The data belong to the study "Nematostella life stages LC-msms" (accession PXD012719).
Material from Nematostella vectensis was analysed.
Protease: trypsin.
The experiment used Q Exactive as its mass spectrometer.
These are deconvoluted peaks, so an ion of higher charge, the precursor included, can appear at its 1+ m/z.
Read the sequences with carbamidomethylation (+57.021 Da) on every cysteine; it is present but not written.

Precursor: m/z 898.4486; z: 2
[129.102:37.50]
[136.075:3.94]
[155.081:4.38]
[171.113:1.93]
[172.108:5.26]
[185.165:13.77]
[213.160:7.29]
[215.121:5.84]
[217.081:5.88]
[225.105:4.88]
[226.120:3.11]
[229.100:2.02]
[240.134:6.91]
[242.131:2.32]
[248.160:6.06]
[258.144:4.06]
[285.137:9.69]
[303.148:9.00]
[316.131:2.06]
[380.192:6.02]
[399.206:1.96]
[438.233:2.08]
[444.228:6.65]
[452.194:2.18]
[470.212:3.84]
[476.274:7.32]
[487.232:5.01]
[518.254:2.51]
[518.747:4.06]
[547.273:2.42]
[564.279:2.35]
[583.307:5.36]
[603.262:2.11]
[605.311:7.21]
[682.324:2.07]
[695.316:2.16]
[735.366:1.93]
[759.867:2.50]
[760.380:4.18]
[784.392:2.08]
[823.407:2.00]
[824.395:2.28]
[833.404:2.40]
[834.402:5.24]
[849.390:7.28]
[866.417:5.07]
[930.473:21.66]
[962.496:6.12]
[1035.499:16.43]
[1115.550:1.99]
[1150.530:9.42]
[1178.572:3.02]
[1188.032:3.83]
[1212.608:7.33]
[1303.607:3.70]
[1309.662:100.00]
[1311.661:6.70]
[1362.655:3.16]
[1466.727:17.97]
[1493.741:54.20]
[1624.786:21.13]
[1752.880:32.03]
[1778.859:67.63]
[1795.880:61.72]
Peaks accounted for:
- y12, 1309.662
- precursor, 1795.880
- y14, 1493.741
- y8, 930.473
- y15, 1624.786
- b2-18, 285.137
- b2, 303.148
- y11, 1212.608
- y4, 476.274
- b8-17, 849.390
- y5, 605.311
- internal EK-18, 240.134
- internal PPGQ, 380.192
- internal SE, 217.081
- internal PVEEK, 583.307
- b1, 172.108
- b8, 866.417
- b4, 487.232
- internal PG, 155.081
- internal EK, 258.144
- b12-17, 1303.607
- internal QP, 226.120
- b14-17^2, 759.867
- internal PSPPGQ, 564.279
- internal MPS, 316.131
- internal MP, 229.100
- y10, 1115.550
Match: (carb)-KMPSPPGQPVEEKSEL (80%); alternatively K(carb)MPSPPGQPVEEKSEL (10%)
The doubt is over which residue is modified.
Protein match: Uncharacterized protein (NEMVEDRAFT_v1g243056, A7S5T0); Taxon: Nematostella vectensis